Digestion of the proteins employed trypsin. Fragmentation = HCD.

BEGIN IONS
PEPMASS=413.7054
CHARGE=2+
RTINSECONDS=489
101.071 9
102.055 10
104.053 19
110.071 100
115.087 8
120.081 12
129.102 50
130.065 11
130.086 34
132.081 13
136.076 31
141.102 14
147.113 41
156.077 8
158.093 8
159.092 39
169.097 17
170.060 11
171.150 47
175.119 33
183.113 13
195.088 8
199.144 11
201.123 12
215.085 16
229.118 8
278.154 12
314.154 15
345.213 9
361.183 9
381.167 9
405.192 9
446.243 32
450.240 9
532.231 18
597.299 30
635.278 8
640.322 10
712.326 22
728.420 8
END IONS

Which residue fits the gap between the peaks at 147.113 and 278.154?
The spacing comes out at 131.041. That corresponds to methionine (M), residue mass 131.040.

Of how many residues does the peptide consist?
7 residues in total.

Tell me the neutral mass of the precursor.
That works out to 825.396 Da: (m/z − 1.00728) × 2.

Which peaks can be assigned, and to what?
y1 +K	147.113
y2 +M	278.154
y4 +PA	446.243
y6 +GH	640.322
b3 +WGH	381.167
y1-H2O	129.102
y1-NH3	130.086
prec-NH3++	405.192
M immonium	104.053
H immonium	110.071
W immonium	159.092

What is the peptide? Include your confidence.
* WGHPAMK (confidence 95%)

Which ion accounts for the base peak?
m/z 110.071 is identified as H immonium, representing the immonium ion of histidine.

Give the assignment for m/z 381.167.
m/z 381.167 is due to b3, that is, the first 3 residues (WGH), charge 1+.